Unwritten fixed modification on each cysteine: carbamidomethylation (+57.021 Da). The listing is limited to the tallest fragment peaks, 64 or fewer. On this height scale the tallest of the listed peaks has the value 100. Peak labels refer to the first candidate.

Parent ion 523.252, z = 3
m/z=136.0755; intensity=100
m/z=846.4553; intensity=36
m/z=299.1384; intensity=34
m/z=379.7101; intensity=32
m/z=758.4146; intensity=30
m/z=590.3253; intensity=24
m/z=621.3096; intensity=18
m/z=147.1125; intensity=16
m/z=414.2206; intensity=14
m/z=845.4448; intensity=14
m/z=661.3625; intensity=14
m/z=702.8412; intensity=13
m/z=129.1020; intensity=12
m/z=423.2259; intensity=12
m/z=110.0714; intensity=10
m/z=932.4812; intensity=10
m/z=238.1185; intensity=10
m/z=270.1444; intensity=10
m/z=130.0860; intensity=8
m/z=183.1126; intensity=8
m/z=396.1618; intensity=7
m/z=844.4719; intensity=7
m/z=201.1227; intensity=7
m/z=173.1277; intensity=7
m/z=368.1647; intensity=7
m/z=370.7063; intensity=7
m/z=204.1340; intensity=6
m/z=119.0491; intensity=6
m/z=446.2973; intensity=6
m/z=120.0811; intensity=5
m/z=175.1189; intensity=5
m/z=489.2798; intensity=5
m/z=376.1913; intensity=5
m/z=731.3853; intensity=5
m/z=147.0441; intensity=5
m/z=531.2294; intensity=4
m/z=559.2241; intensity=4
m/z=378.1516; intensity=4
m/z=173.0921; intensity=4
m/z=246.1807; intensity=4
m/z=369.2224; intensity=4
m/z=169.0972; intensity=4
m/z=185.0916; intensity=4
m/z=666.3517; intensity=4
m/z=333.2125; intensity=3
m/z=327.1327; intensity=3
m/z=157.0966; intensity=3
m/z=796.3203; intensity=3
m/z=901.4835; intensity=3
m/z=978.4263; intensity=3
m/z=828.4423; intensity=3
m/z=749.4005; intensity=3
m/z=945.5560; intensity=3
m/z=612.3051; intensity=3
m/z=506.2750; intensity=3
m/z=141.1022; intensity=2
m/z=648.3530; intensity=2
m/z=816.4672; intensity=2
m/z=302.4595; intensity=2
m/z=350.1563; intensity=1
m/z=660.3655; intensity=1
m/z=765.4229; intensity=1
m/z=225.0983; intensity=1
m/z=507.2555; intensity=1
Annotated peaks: 147.1125: y1 +K, 246.1807: y2 +V, 333.2125: y3 +S, 446.2973: y4 +L, 648.3530: y6 +SD, 749.4005: y7 +T, 846.4553: y8 +P, 621.3096: y12^2, 702.8412: y13^2 +Y, 327.1327: b2 +YY, 129.1020: y1-H2O, 130.0860: y1-NH3, 731.3853: y7-H2O, 828.4423: y8-H2O, 612.3051: y12-H2O^2, 299.1384: a2, 225.0983: internal SH, 396.1618: internal GNSH, 110.0714: immonium H, 136.0755: immonium Y
Sequences that fit:
  YYGNSHPTSDLSVK - 99%
Modified residues: none
Bonds covered: 9 of 13
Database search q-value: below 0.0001
Protein: Serine protease K12H4.7 (A0A7M7QNF4)
Observed mass: 1566.734 Da
Probably co-isolated: LSSPATLNSR [z=2] - 175.1189: y1, 201.1227: b2, 376.1913: y3, 489.2798: y4, 590.3253: y5, 661.3625: y6, 758.4146: y7, 845.4448: y8, 932.4812: y9

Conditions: Sampled organism(s): Nasonia vitripennis. The protease used was trypsin. MS used: Q Exactive HF.